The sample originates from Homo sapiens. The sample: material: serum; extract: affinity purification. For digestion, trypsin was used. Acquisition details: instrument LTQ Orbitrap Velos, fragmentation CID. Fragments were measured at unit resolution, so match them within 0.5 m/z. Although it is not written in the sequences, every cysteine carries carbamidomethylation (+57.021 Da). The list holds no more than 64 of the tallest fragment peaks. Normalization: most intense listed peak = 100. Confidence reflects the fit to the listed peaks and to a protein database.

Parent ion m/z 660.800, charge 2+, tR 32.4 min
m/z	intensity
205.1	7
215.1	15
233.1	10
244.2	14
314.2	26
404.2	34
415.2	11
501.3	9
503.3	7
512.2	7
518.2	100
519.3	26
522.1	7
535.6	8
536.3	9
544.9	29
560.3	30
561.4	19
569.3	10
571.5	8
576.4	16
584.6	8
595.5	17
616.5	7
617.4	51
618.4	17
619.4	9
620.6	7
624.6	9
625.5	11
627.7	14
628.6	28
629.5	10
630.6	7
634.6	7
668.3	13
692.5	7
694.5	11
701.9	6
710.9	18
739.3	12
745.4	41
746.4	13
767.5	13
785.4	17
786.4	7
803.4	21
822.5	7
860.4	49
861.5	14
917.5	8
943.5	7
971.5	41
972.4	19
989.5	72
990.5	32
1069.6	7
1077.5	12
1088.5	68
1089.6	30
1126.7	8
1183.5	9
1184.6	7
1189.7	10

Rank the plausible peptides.
MTVT[Formyl]DQVNCPK, probability 90%

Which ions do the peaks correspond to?
205.1 (a2), 215.1 (b2-18), 233.1 (b2), 244.2 (y2), 314.2 (b3-18), 404.2 (y3), 518.2 (y4), 519.3 (y4+i), 544.9 (y9^2), 576.4 (b5), 595.5 (y10^2), 617.4 (y5), 618.4 (y5+i), 745.4 (y6), 746.4 (y6+i), 785.4 (b7-18), 803.4 (b7), 860.4 (y7), 861.5 (y7+i), 917.5 (b8), 989.5 (y8), 990.5 (y8+i), 1077.5 (b9), 1088.5 (y9), 1089.6 (y9+i), 1189.7 (y10)

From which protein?
Apolipoprotein D (APOD, P05090), residues 177 to 187.

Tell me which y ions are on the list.
y2, y3, y4, y5, y6, y7, y8, y9 and y10.

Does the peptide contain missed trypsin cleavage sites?
None were missed.

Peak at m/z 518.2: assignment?
mz=518.2; ion=y4; description=the last 4 residues (NCPK), charge 1+